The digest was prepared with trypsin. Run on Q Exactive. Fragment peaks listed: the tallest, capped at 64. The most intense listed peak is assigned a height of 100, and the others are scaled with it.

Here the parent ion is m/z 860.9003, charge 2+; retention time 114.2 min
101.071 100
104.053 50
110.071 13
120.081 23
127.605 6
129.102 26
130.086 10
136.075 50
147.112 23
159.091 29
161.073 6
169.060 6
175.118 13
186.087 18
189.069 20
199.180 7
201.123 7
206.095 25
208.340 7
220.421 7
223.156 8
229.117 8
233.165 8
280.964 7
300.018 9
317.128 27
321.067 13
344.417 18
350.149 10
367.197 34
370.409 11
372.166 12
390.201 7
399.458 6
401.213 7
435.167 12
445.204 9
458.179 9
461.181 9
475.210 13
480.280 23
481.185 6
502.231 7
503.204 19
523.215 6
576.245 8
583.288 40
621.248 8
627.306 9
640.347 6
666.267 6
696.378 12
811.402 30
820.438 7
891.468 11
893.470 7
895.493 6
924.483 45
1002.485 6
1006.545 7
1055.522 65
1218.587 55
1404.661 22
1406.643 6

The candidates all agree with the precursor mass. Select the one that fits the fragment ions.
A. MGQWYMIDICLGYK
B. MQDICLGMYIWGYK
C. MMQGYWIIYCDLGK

Result: A, MGQWYMIDICLGYK.

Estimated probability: 0.99
Annotation:
Imm-Q: 101.07
Imm-M: 104.05
y(1)-H2O+: 129.10
y(1)-NH3+: 130.09
Imm-Y: 136.08
y(1)+: 147.11
Imm-W: 159.09
a(2)+: 161.07
internal-GQ: 186.09
b(2)+: 189.07
internal-ID-CO: 201.12
internal-ID: 229.12
b(3)+: 317.13
internal-WY: 350.15
y(3)+: 367.20
internal-GQW: 372.17
a(4)+: 475.21
y(4)+: 480.28
internal-WYM: 481.19
b(4)+: 503.20
y(5)+: 583.29
b(5)+: 666.27
y(6)+: 696.38
y(7)+: 811.40
y(8)+: 924.48
y(9)+: 1055.52
y(10)+: 1218.59
y(11)+: 1404.66